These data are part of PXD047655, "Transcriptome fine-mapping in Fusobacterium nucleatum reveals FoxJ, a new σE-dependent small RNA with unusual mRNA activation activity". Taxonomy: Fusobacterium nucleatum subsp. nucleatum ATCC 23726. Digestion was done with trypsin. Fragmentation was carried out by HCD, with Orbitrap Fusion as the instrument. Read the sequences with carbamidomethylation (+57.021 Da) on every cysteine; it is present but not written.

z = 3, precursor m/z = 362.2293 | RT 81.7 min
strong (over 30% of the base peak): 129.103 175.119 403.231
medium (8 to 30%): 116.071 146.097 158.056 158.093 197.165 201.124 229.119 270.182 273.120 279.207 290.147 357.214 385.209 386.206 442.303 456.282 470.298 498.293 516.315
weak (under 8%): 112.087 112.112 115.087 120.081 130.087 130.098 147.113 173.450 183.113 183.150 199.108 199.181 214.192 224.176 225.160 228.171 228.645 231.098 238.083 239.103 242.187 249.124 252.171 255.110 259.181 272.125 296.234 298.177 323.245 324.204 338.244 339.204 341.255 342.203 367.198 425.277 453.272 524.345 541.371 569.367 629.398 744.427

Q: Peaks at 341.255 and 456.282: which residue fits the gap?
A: Gap: 115.027 | Match: aspartate (D) | Residue mass: 115.027

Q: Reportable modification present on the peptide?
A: None.

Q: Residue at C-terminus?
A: R, arginine.

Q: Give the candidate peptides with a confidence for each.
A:
1. VKIDLILDR [98%]

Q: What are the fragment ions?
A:
- 175.119: y1
- 290.147: y2
- 403.231: y3
- 516.315: y4
- 629.398: y5
- 744.427: y6
- 228.171: b2
- 341.255: b3
- 456.282: b4
- 228.645: b4(2+)
- 569.367: b5
- 158.093: y1-NH3
- 273.120: y2-NH3
- 386.206: y3-NH3
- 323.245: b3-H2O
- 541.371: a5
- 201.124: ID-CO internal
- 214.192: KI-CO internal
- 229.119: ID internal
- 242.187: KI internal
- 342.203: IDL internal
- 357.214: KID internal
- 470.298: KIDL internal
- 112.087: imm R-NH3

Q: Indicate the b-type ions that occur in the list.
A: b2, b3, b4 and b5.

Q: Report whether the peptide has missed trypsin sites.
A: missed=1; after K2.

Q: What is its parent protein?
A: Trigger factor (tig, Q8R5Z2), residues 354 to 362.